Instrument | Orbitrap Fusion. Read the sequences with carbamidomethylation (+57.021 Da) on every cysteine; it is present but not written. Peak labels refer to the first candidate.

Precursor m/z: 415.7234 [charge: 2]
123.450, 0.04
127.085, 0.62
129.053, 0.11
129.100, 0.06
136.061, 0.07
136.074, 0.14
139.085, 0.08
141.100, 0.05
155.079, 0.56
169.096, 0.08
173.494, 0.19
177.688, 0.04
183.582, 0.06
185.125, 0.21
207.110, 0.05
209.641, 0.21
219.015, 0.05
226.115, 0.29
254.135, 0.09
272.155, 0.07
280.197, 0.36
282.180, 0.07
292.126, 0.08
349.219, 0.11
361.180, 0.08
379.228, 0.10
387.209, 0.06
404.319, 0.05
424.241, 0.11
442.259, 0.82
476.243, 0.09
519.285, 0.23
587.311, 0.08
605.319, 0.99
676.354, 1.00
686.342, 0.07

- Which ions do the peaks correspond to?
  y6 (676.354) | y5 (605.319) | y4 (442.259) | a2 (127.085) | b2 (155.079) | b3 (226.115) | y1 (185.125) | Imm-Y (136.074) | y5-H2O (587.311) | int. AYG (292.126) | int. PA (169.096) | y2 (272.155) | y7++ (387.209) | int. PA-CO (141.100)

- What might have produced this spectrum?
  GPAYGLSR[Label:13C(6)15N(4)] (secure)

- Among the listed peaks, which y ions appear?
  y1, y2, y4, y5, y6 and y7.

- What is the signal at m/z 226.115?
  The ion at m/z 226.115 is b3, corresponding to the first 3 residues (GPA), charge 1+.

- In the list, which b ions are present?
  b2 and b3.

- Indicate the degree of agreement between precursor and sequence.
  By calculation the m/z is 415.7234, which means an error of +0.1 ppm.